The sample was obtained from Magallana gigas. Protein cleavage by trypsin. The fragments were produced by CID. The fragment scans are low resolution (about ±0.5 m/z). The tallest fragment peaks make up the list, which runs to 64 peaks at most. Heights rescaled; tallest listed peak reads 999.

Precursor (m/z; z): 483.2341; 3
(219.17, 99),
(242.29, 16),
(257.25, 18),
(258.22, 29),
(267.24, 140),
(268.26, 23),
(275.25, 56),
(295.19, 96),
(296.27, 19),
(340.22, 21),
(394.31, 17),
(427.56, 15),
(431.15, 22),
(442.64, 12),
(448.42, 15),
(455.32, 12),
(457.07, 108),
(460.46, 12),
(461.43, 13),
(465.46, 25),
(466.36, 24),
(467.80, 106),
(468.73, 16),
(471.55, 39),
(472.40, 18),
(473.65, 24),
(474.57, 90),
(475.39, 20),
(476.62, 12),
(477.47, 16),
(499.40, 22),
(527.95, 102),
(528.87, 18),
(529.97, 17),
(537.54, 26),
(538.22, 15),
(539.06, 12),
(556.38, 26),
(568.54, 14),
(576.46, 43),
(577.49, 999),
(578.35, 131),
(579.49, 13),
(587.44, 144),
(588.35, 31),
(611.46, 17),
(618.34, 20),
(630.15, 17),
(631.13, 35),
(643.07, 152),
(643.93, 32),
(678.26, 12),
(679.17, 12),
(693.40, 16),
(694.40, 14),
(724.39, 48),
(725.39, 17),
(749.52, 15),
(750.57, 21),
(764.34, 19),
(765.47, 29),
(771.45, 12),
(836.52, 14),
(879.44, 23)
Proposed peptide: YMVGHIEEVDQK, 99%
PTMs: none
Calculated mass: 1446.6813 Da
Explained intensity: 53%
Backbone bonds with an ion: 5 of 11
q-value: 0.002
Measured neutral mass: 1446.680 Da
Peptide ends: one end was not made by the enzyme
Annotation: 258.22 is y2-NH3 | 267.24 is a2 | 275.25 is y2 | 295.19 is b2 | 499.40 is y8++ | 527.95 is y9++ | 577.49 is y10++ | 587.44 is b10++ | 643.07 is y11++